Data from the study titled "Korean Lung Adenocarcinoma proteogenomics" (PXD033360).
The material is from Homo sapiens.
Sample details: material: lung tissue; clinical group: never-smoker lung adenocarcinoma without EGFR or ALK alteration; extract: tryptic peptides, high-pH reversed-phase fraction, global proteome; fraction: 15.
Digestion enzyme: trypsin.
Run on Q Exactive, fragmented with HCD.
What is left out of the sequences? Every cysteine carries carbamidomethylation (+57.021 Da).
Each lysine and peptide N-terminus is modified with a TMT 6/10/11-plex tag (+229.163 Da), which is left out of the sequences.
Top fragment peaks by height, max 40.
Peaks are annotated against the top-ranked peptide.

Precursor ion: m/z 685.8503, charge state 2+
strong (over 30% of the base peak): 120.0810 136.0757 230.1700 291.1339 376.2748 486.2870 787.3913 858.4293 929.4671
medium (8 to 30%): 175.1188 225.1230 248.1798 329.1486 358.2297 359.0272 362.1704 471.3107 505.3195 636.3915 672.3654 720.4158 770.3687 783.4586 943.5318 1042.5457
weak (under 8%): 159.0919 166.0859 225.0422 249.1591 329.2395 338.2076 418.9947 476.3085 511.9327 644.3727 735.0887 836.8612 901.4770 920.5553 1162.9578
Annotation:
- 166.0859: y1 +F
- 329.1486: y2 +Y
- 358.2297: b1 +Q
- 486.2870: b2 +Q
- 672.3654: b3 +W
- 787.3913: b4 +D
- 858.4293: b5 +A
- 929.4671: b6 +A
- 1042.5457: b7 +I
- 770.3687: b4-NH3
- 644.3727: a3
- 901.4770: a6
- 120.0810: imm(F)
- 136.0757: imm(Y)
- 159.0919: imm(W)
- 230.1700: cleaved tag
Proposed peptide: QQWDAAIYF
Posterior probability: 0.99
Also possible: none
Molecular formula: C63[13C]4H92N13[15N]O17 | Share of listed intensity explained: 64% | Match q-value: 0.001 | Source protein: Dynamin-like GTPase OPA1, mitochondrial (OPA1, O60313) | Residues: 739-747 | Precursor neutral mass: 1369.686 Da